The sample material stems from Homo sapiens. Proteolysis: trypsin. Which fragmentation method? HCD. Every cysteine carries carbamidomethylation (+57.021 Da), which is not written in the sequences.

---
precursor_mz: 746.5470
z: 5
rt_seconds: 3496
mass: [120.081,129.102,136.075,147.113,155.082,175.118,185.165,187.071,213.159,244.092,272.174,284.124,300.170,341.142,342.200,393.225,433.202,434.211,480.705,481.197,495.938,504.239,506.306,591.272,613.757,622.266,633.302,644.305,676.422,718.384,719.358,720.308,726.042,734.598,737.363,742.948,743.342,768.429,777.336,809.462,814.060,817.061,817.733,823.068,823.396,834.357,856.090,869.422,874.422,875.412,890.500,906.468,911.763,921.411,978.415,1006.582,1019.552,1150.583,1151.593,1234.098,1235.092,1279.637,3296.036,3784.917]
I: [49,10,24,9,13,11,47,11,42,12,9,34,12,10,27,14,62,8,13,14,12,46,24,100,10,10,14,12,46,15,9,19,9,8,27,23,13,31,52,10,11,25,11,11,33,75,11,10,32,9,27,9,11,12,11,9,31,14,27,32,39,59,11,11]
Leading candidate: LWTIHELLQDSKPDKDMEASEPGEGSGGESAGGGDK picked at isotope +1 [90%]
Mods: none
Calculated mass: 3726.6955 Da
Cleavages seen: 12 of 35
Taxon: Homo sapiens
Order taken from the database: L1-W2, T3-L8, Q9-E21, P22-G23, G25-S26, G32-D35
Fragment matches: y1-H2O at 129.102, y1 at 147.113, internal-GEG at 244.092, a2 at 272.174, internal-EPG at 284.124, b2 at 300.170, internal-PGEG at 341.142, y5 at 433.202, y12-H2O²⁺ at 480.705, y12-NH3²⁺ at 481.197, y6 at 504.239, y7 at 591.272, y15-H2O²⁺ at 622.266, y8 at 720.308, prec-NH3⁵⁺ at 742.948, y9 at 777.336, b21³⁺ at 823.068, b21³⁺ isotope at 823.396, y10 at 834.357, b23³⁺ at 874.422, y12 at 978.415, b8 at 1006.582, b21²⁺ at 1234.098